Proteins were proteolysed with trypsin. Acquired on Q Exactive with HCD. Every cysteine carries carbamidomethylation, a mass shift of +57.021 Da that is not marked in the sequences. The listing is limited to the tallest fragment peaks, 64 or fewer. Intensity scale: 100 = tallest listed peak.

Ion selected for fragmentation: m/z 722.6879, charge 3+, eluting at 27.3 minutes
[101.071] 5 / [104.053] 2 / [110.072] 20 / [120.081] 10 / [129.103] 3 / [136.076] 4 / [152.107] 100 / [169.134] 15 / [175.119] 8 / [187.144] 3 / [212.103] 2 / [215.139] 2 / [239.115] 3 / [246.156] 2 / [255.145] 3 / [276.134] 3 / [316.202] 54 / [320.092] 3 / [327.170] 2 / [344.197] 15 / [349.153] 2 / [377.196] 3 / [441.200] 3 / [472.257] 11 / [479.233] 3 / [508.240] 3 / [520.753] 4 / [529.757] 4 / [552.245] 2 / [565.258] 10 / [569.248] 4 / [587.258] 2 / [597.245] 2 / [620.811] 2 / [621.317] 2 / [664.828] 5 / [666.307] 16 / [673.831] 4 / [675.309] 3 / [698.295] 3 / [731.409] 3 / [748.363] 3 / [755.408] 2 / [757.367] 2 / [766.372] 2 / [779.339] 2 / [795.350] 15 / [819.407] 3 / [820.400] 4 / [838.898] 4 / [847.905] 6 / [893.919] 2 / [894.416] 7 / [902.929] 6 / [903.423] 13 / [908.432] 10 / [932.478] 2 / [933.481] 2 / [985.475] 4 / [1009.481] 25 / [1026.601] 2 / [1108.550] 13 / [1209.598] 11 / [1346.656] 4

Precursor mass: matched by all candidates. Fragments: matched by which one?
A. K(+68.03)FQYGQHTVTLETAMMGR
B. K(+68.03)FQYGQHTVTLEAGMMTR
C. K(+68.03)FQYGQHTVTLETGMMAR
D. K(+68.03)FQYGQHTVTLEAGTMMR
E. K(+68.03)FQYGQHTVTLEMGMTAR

Final answer: C, K(+68.03)FQYGQHTVTLETGMMAR.

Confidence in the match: very strong
Peak identities: 101.071 [imm(Q)], 104.053 [imm(M)], 110.072 [imm(H)], 120.081 [imm(F)], 136.076 [imm(Y)], 169.134 [a1], 175.119 [y1], 187.144 [internal TL-CO], 215.139 [internal TL], 239.115 [internal HT], 246.156 [y2], 276.134 [internal FQ], 316.202 [a2], 327.170 [b2-NH3], 344.197 [b2], 349.153 [internal QYG], 377.196 [y3], 472.257 [b3], 479.233 [b7 2+], 508.240 [y4], 520.753 [b8-H2O 2+], 529.757 [b8 2+], 565.258 [y5], 620.811 [b10-H2O 2+], 621.317 [b10-H2O 2+ isotope], 664.828 [y12-H2O 2+], 666.307 [y6], 673.831 [y12 2+], 675.309 [b5-NH3], 757.367 [y14-H2O 2+], 766.372 [y14 2+], 795.350 [y7], 820.400 [b6], 838.898 [y15-H2O 2+], 847.905 [y15 2+], 902.929 [y16-H2O 2+], 903.423 [y16-NH3 2+], 908.432 [y8], 985.475 [y17 2+], 1009.481 [y9], 1108.550 [y10], 1209.598 [y11], 1346.656 [y12]